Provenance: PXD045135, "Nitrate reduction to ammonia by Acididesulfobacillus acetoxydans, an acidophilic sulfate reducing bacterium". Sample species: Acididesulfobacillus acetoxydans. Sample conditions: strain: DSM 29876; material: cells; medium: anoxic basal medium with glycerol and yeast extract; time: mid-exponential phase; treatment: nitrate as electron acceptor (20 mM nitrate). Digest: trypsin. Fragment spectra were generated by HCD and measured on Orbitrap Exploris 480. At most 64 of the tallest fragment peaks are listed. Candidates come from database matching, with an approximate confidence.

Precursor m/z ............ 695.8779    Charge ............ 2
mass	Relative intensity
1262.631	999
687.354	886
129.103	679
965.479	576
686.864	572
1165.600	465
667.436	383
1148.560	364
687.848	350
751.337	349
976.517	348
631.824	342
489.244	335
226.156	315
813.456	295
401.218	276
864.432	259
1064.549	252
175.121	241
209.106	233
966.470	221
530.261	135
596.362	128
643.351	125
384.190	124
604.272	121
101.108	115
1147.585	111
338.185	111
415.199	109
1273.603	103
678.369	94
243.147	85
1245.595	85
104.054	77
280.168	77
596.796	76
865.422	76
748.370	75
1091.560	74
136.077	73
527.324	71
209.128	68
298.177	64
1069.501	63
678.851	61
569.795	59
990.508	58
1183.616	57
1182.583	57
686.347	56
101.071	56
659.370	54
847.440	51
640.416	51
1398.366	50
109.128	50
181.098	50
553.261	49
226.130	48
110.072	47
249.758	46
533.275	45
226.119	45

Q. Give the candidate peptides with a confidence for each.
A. {"KPTVTLFDGQER": 0.99}

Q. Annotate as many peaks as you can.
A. 101.071 [Q immonium], 101.108 [a1], 175.121 [y1], 209.128 [b2-NH3], 226.156 [b2], 280.168 [PTV-H2O internal], 298.177 [PTV internal], 415.199 [y3-NH3], 489.244 [y4], 527.324 [b5], 604.272 [y5], 631.824 [y11²⁺], 640.416 [b6], 686.864 [p-H2O²⁺], 687.354 [p-NH3²⁺], 751.337 [y6], 864.432 [y7], 965.479 [y8], 1064.549 [y9], 1147.585 [y10-H2O], 1148.560 [y10-NH3], 1165.600 [y10], 1245.595 [y11-NH3], 1262.631 [y11]
Another precursor seems to contribute: KNGDYGLLEPER, charge 2, m/z 695.85; its peaks: 243.147 [b2], 401.218 [y3], 530.261 [y4], 643.351 [y5], 748.370 [b7], 813.456 [y7], 976.517 [y8]